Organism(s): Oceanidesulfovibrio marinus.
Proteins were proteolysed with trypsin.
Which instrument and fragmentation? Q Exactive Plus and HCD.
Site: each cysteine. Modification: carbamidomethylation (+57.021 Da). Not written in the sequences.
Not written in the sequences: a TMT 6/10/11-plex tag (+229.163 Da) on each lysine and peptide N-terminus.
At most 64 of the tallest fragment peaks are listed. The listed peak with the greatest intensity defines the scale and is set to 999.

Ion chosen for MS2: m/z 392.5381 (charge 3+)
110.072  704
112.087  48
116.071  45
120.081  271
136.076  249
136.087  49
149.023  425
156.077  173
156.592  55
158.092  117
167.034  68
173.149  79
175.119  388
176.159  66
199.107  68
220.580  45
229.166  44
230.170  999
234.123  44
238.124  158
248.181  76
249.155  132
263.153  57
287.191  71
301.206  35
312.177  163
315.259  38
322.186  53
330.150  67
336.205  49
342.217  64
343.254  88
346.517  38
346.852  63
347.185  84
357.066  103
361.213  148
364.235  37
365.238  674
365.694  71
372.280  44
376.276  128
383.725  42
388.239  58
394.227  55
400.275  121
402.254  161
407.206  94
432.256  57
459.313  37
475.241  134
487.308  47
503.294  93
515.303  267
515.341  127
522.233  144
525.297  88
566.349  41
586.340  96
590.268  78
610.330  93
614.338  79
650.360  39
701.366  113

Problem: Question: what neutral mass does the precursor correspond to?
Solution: Neutral mass = 3 × (m/z − 1.00728) = 1174.592 Da.

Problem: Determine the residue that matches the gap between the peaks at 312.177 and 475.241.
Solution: With a residue mass of 163.063, tyrosine (Y) matches the gap of 163.064.

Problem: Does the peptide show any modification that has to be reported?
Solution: No, there is none to report.

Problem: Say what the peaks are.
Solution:
175.119 y1 +R
312.177 y2 +H
156.592 y2^2
475.241 y3 +Y
238.124 y3^2
590.268 y4 +D
287.191 b1 +G
400.275 b2 +L
515.303 b3 +D
586.340 b4 +A
701.366 b5 +D
158.092 y1-NH3
372.280 a2
487.308 a3
110.072 imm H
112.087 imm R-NH3
136.076 imm Y
230.170 cleaved tag

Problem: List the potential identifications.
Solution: GLDADYHR
Match confidence: secure, 99%

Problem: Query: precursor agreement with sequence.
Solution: By calculation the m/z is 392.5384, which means an error of -0.8 ppm.

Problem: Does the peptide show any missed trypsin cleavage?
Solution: None were missed.